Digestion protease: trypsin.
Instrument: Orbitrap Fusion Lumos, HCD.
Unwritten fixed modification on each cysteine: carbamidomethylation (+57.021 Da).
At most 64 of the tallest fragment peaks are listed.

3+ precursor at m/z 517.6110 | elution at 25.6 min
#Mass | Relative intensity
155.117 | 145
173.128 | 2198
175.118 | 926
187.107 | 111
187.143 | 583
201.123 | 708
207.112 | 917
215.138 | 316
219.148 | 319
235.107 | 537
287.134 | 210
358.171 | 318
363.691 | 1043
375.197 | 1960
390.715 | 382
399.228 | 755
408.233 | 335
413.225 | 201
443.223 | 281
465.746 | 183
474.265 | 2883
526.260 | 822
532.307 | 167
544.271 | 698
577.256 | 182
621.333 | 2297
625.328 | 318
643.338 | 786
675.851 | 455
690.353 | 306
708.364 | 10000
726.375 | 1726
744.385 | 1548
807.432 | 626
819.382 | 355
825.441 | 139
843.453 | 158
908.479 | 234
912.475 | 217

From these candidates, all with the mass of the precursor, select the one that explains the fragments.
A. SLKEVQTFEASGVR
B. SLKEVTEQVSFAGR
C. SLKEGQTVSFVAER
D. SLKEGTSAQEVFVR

C

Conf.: 99%
Identified fragments:
m/z 173.128: a2
m/z 175.118: y1
m/z 187.107: VS internal
m/z 201.123: b2
m/z 207.112: SF-CO internal
m/z 235.107: SF internal
m/z 287.134: y2-NH3
m/z 358.171: y3-NH3
m/z 363.691: b7-H2O^2
m/z 375.197: y3
m/z 413.225: b8-H2O^2
m/z 443.223: KEGQ internal
m/z 465.746: b9^2
m/z 474.265: y4
m/z 621.333: y5
m/z 625.328: b6-H2O
m/z 643.338: b6
m/z 675.851: y12^2
m/z 690.353: y6-H2O
m/z 708.364: y6
m/z 726.375: b7-H2O
m/z 744.385: b7
m/z 807.432: y7
m/z 825.441: b8-H2O
m/z 843.453: b8
m/z 908.479: y8
m/z 912.475: b9-H2O